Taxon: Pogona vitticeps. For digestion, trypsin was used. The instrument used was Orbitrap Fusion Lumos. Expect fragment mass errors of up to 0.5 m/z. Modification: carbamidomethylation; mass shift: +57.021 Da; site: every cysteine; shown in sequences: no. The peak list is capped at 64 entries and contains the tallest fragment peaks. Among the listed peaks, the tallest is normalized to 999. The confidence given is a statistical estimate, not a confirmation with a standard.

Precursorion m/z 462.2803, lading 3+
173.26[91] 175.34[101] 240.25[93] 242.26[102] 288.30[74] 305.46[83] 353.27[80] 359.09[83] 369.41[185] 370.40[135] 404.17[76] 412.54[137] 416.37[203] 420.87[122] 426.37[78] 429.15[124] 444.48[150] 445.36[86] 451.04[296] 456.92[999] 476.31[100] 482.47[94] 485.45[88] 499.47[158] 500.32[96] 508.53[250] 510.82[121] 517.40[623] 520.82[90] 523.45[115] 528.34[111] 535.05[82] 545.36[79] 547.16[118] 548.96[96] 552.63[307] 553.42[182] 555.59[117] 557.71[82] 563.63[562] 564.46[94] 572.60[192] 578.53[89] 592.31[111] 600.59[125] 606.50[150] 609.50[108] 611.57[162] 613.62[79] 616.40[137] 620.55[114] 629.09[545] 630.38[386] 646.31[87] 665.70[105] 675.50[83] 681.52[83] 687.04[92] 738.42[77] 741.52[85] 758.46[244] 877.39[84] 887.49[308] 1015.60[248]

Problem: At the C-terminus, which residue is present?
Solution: The residue is arginine (R).

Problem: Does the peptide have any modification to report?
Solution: No.

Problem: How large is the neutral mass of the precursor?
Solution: 1383.819 Da, from (m/z − 1.00728) × 3.

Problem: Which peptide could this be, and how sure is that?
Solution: {"KLQKEQLTQLR": "firm, 99%"}

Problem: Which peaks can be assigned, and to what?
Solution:
517.40: y4
629.09: y10 2+
630.38: y5
887.49: y7
508.53: y8 2+
1015.60: y8
758.46: y6
416.37: y3
572.60: y9 2+
369.41: b6-H2O 2+
444.48: y7 2+
242.26: b2
476.31: b8-H2O 2+
485.45: b8 2+
353.27: b3-NH3
738.42: b6-NH3
404.17: b10 3+
288.30: y2